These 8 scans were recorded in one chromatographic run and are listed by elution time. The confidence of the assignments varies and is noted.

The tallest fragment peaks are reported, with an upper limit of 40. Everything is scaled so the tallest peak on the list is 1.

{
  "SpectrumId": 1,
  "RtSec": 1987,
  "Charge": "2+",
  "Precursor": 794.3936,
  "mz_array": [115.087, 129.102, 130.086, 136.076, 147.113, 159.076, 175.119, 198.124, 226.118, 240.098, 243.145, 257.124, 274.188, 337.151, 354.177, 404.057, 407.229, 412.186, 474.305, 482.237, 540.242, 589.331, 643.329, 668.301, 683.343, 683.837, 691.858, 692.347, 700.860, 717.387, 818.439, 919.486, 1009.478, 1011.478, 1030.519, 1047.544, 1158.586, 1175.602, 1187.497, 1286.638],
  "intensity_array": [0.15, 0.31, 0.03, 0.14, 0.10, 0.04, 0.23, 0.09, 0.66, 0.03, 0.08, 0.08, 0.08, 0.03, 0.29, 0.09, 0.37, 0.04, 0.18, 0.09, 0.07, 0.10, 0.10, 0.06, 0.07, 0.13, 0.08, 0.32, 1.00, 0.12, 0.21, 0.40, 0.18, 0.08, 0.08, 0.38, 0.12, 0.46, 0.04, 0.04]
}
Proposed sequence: ADPQQQTTQDSIVR selected as M+1
Estimated confidence: 0.99
Molecular formula: C64H107N21O26; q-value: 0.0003; Species: Giardia intestinalis; Precursor neutral mass: 1586.773 Da (M+1 peak)
Annotation:
y(1): 175.119
y(2): 274.188
y(4): 474.305
y(5): 589.331
y(6): 717.387
y(7): 818.439
y(8): 919.486
y(9): 1047.544
y(10): 1175.602
y(12)^2+: 700.860
b(4): 412.186
b(5): 540.242
b(6): 668.301
y(9)-NH3: 1030.519
y(10)-NH3: 1158.586
y(11)-NH3: 1286.638
y(11)-H2O^2+: 643.329
y(12)-H2O^2+: 691.858
y(12)-NH3^2+: 692.347
a(2): 159.076
int(PQ-CO): 198.124
int(PQ): 226.118
int(QQ): 257.124
int(PQQ): 354.177
int(PQQQ): 482.237

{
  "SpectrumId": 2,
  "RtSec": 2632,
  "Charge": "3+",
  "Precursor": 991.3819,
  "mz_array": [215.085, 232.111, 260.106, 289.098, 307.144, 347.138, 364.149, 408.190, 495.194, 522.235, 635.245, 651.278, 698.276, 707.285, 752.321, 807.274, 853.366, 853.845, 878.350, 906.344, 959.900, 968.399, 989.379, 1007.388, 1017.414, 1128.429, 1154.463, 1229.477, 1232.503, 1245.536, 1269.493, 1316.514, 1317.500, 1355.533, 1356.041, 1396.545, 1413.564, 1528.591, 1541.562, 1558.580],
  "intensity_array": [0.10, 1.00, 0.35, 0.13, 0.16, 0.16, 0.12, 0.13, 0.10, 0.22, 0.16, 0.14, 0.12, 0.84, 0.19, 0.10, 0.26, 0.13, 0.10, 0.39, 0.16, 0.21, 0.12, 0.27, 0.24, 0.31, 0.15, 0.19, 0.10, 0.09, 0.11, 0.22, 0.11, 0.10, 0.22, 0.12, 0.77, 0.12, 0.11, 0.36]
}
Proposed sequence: C[+57.0215]GADKDC[+57.0215]VTFDSSDPSTC[+57.0215]DTTENTC[+57.0215]K selected as M+1
Estimated confidence: 0.99
Molecular formula: C114H179N33O52S4; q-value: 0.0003; Species: Giardia intestinalis; Precursor neutral mass: 2971.124 Da (M+1 peak)
Annotation:
y(2): 307.144
y(3): 408.190
y(4): 522.235
y(5): 651.278
y(6): 752.321
y(7): 853.366
y(8): 968.399
y(9): 1128.429
y(10): 1229.477
y(11): 1316.514
y(12): 1413.564
y(12)^2+: 707.285
y(13): 1528.591
b(3): 289.098
b(7): 807.274
b(8): 906.344
b(9): 1007.388
b(10): 1154.463
b(11): 1269.493
b(11)^2+: 635.245
b(14): 1558.580
y(12)-NH3: 1396.545
y(12)-H2O^2+: 698.276
b(9)-H2O: 989.379
b(9)-H2O^2+: 495.194
b(14)-NH3: 1541.562
a(8): 878.350
int(C[+57.0215]V-CO): 232.111
int(C[+57.0215]V): 260.106
int(TFD): 364.149

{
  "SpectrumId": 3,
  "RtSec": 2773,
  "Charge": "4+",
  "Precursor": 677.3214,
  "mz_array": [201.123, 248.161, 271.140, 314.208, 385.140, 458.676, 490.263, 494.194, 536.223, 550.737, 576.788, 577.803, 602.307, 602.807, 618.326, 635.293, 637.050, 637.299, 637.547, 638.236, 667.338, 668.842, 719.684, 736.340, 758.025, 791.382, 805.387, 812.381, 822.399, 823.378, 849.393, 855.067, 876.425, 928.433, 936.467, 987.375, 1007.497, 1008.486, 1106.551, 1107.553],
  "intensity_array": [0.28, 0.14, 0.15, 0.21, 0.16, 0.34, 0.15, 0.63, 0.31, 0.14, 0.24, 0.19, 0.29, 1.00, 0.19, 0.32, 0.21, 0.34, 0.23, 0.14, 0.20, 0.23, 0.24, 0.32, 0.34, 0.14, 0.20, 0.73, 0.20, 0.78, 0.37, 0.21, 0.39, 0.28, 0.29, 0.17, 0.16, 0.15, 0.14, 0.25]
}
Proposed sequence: AAQYDAQRPAGEAENEKAEEQMLR selected as M+1
Estimated confidence: 0.85
Molecular formula: C111H177N35O42S; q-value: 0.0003; Species: Giardia intestinalis; Precursor neutral mass: 2705.256 Da (M+1 peak)
Annotation:
y(6): 805.387
y(7): 876.425
y(19)^3+: 719.684
y(20)^3+: 758.025
y(21)^3+: 812.381
y(22)^3+: 855.067
b(3): 271.140

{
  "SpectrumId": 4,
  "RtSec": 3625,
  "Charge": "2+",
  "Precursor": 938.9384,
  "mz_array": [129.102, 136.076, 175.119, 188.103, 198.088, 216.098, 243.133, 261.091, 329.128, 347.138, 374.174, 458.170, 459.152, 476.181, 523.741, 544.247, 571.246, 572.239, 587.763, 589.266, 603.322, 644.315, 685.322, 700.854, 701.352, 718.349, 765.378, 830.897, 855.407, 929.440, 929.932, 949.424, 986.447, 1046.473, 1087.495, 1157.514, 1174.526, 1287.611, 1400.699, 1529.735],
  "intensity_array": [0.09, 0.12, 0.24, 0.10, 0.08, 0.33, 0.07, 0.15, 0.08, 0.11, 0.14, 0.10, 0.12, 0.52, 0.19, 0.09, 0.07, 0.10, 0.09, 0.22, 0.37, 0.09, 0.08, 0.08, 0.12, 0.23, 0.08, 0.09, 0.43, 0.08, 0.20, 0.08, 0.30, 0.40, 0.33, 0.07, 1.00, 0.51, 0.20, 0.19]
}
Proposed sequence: NTMELLSTMHDSNQVR selected as M+1
Estimated confidence: 0.99
Molecular formula: C75H126N24O28S2; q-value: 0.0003; Species: Giardia intestinalis; Precursor neutral mass: 1875.862 Da (M+1 peak)
Annotation:
y(1): 175.119
y(5): 603.322
y(6): 718.349
y(7): 855.407
y(8): 986.447
y(9): 1087.495
y(9)^2+: 544.247
y(10): 1174.526
y(10)^2+: 587.763
y(11): 1287.611
y(11)^2+: 644.315
y(12): 1400.699
y(12)^2+: 700.854
y(13): 1529.735
y(13)^2+: 765.378
y(14)^2+: 830.897
b(2): 216.098
b(3): 347.138
b(4): 476.181
b(5): 589.266
b(2)-H2O: 198.088
b(3)-H2O: 329.128
b(4)-H2O: 458.170
b(4)-NH3: 459.152
b(5)-NH3: 572.239
b(6)-NH3: 685.322
a(2): 188.103
precursor-H2O^2+: 929.440
precursor-NH3^2+: 929.932
int(EL): 243.133
int(ME): 261.091
int(MEL): 374.174
y(12)^2+ isotope: 701.352

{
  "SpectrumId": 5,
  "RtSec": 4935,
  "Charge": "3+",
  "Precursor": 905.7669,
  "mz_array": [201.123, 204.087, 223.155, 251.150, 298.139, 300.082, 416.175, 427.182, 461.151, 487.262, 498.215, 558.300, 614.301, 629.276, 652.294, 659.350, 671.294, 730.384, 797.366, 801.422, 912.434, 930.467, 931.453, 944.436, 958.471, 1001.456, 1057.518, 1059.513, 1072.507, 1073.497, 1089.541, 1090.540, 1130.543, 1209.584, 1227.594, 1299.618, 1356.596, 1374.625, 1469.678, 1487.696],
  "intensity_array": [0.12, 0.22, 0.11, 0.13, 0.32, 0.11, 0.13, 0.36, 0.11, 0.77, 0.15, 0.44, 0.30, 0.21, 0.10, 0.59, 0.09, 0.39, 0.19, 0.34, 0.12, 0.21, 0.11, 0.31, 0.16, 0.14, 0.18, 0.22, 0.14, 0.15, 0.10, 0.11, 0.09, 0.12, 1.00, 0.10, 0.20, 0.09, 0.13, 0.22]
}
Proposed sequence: VPDTSEPAFIDDSLPAEEAATAPNTR selected as M+1
Estimated confidence: 0.99
Molecular formula: C116H180N30O45; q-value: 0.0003; Species: Giardia intestinalis; Precursor neutral mass: 2714.279 Da (M+1 peak)
Annotation:
y(4): 487.262
y(5): 558.300
y(6): 659.350
y(7): 730.384
y(8): 801.422
y(9): 930.467
y(10): 1059.513
y(11): 1130.543
y(12): 1227.594
y(12)^2+: 614.301
b(6): 629.276
b(8): 797.366
b(9): 944.436
b(10): 1057.518
b(14): 1487.696
y(12)-H2O: 1209.584
b(13)-H2O: 1356.596
b(14)-H2O: 1469.678
int(SL): 201.123
int(EPA): 298.139
int(PAEE): 427.182

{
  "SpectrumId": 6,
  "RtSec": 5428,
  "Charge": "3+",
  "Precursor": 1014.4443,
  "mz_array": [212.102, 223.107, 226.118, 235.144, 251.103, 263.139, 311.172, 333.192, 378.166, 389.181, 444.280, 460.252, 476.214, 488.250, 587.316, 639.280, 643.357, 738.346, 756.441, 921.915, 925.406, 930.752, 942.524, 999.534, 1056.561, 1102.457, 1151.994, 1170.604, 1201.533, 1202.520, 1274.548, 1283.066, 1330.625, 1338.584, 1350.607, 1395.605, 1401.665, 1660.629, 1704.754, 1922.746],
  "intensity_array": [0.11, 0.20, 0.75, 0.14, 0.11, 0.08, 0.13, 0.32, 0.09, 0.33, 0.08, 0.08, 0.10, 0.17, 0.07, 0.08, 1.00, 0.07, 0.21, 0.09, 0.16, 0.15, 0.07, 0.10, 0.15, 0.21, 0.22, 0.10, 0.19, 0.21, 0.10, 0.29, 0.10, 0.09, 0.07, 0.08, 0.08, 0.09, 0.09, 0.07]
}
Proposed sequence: YSPQYVVSC[+57.0215]DHGDMAC[+57.0215]NGGWLPNVWK selected as M+1
Estimated confidence: 0.99
Molecular formula: C134H190N36O40S3; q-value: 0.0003; Precursor neutral mass: 3040.311 Da (M+1 peak)
Annotation:
y(2): 333.192
y(5): 643.357
y(6): 756.441
y(7): 942.524
y(8): 999.534
y(9): 1056.561
y(10): 1170.604
y(11): 1330.625
y(12): 1401.665
y(15): 1704.754
y(19)^2+: 1102.457
y(20)^2+: 1151.994
y(21)^2+: 1201.533
y(22)^2+: 1283.066
y(24)^2+: 1395.605
y(24)^3+: 930.752
b(2): 251.103
b(4): 476.214
b(5): 639.280
b(6): 738.346
y(22)-NH3^2+: 1274.548
y(23)-NH3^2+: 1338.584
a(2): 223.107
int(PN): 212.102
int(PQ): 226.118
int(YV-CO): 235.144
int(YV): 263.139
int(PNV): 311.172
int(PQY): 389.181
int(PQYV): 488.250
int(PQYVV): 587.316

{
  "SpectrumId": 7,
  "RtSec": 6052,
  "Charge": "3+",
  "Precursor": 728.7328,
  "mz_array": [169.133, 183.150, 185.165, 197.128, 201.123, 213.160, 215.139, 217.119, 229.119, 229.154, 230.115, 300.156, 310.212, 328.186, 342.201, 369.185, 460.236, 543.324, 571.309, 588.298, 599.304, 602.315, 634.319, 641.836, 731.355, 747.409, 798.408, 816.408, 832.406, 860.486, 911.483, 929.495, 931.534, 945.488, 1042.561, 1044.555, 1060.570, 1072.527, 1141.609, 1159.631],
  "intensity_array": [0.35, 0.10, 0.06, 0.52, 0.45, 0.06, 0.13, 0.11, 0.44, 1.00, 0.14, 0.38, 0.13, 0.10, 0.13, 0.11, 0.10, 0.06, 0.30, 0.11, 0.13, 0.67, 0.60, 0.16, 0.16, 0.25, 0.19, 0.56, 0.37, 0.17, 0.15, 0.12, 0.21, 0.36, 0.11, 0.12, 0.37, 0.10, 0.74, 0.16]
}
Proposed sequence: QTLSSAIDLLPVITEPSAAEK selected as M+1
Estimated confidence: 0.99
Molecular formula: C96H163N23O34; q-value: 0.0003; Species: Giardia intestinalis; Precursor neutral mass: 2183.177 Da (M+1 peak)
Annotation:
y(6): 602.315
y(7): 731.355
y(8): 832.406
y(9): 945.488
y(10): 1044.555
y(11): 1141.609
y(11)^2+: 571.309
b(2): 230.115
b(6): 588.298
b(8): 816.408
b(9): 929.495
b(8)-H2O: 798.408
b(9)-H2O: 911.483
int(AID): 300.156
int(LPV): 310.212
int(IDL): 342.201

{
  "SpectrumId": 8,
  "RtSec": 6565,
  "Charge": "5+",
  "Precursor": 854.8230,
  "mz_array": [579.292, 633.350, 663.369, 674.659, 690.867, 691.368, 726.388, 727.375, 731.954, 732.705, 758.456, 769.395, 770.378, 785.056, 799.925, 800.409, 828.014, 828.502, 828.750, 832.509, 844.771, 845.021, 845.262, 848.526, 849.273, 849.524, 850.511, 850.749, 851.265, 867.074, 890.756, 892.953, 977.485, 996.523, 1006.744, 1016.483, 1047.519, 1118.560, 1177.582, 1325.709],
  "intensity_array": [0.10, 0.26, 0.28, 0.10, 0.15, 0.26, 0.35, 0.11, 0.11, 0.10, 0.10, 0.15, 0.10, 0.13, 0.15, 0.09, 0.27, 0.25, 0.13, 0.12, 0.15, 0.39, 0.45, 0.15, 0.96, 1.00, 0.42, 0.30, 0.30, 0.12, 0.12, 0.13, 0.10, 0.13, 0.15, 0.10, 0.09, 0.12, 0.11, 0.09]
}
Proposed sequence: VFDSVHSLFTEEHLKPELQDMDAFADGVLNIHESQLR selected as M+3
Estimated confidence: 0.60
Precursor neutral mass: 4269.079 Da (M+3 peak)
Annotation:
y(6): 769.395
y(8): 996.523
y(11)^2+: 633.350
y(12)^2+: 690.867
y(13)^2+: 726.388
y(14)^2+: 799.925
y(16)^2+: 892.953
y(12)^2+ isotope: 691.368

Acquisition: The biological source of the sample is Giardia lamblia ATCC 50803. Proteolytic enzyme: trypsin. Instrument and fragmentation method: Q Exactive Plus, HCD.